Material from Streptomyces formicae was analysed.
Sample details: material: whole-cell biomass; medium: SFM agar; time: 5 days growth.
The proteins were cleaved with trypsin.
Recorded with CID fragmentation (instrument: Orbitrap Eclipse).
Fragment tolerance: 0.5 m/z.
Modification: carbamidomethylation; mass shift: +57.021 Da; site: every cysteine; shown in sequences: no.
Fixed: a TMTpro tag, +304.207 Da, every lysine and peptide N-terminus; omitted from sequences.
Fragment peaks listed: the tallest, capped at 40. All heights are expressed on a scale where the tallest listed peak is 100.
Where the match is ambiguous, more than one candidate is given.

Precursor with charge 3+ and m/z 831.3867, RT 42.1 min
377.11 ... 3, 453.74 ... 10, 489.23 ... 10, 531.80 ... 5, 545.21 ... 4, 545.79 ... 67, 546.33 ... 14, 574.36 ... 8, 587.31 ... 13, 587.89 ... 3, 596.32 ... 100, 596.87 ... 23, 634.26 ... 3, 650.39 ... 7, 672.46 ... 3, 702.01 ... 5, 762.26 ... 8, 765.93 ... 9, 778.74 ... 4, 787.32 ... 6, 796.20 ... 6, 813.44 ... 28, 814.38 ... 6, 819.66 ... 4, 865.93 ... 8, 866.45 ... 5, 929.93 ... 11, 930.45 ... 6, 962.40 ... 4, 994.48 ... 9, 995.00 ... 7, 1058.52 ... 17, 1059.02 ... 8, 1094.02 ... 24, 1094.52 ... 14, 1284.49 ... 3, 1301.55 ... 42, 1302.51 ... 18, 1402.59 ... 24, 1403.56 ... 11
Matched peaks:
y4+	377.11
y6+ +EQ	634.26
y7+ +Q	762.26
y9+ +EA	962.40
y12+ +PNQ	1301.55
b6++	453.74
b7++ +A	489.23
b8++ +L	545.79
b9++ +T	596.32
b11++ +PN	702.01
b12++ +Q	765.93
b14++ +EA	865.93
b15++ +Q	929.93
b16++ +E	994.48
b17++ +Q	1058.52
b18++ +A	1094.02
y12-NH3+	1284.49
y13+ or b11+	1402.59
y12+ isotope	1302.51
Rank 1: RGESGDALTPNQEAQEQAN(deam)GD
Reliability: 0.90
Formula: C93[13C]7H159N29[15N]2O43
Calculated mass: 2491.1384 Da
Mass error: -0.0 ppm
Explained intensity: 67%
Protein match: YfhD family protein (KY5_2519, A0A291Q7S3)
Protein positions: 45-65
Species: Streptomyces formicae
Neutral mass: 2491.138 Da
Order taken from the database: R1-D6, P10-N11, E13-A14, N19-D21